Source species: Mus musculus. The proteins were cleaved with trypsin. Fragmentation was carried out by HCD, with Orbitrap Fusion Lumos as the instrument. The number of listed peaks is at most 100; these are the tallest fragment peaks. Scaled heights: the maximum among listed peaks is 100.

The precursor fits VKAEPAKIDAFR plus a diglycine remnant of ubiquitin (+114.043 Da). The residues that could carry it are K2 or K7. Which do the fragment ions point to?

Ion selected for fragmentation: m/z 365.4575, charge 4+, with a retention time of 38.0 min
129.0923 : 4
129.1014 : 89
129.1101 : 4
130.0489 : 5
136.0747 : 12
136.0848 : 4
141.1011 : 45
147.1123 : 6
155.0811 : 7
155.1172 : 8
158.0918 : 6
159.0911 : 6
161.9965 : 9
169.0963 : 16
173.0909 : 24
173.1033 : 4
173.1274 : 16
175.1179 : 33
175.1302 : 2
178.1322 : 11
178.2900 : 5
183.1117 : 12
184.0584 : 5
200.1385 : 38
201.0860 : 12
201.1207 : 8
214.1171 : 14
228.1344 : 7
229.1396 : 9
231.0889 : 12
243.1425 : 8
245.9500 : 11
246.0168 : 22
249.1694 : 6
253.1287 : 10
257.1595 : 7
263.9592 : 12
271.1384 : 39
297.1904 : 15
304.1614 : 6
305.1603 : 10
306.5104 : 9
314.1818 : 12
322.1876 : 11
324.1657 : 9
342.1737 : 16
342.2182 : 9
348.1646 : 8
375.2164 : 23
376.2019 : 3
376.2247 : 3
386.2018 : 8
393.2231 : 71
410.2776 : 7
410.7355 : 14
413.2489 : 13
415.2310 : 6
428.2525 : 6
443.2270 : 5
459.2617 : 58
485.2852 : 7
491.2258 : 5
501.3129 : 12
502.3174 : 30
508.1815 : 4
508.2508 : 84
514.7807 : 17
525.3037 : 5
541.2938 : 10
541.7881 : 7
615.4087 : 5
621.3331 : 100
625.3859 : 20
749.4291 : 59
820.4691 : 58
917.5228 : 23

VK(gg)AEPAKIDAFR, with K2 as the site. Compatible with y8 2+ at 459.2617, y6 at 749.4291 and y8 at 917.5228: K2. Not compatible: K7.

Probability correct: 0.99
Ion assignments:
int. PA-CO 141.1011
y1-NH3 158.0918
int. PA 169.0963
int. AE-CO 173.0909
y1 175.1179
int. AK 200.1385
int. AE 201.0860
int. PAK 297.1904
y2-NH3 305.1603
y8 3+ 306.5104
int. K(gg)A 314.1818
y2 322.1876
y6 2+ 375.2164
y3-NH3 376.2019
y3 393.2231
int. PAKI 410.2776
y7 2+ 410.7355
b3 413.2489
y8 2+ 459.2617
y4-NH3 491.2258
y4 508.2508
y9-H2O 2+ 514.7807
int. PAKID 525.3037
y5 621.3331
y6 749.4291
y7 820.4691
y8 917.5228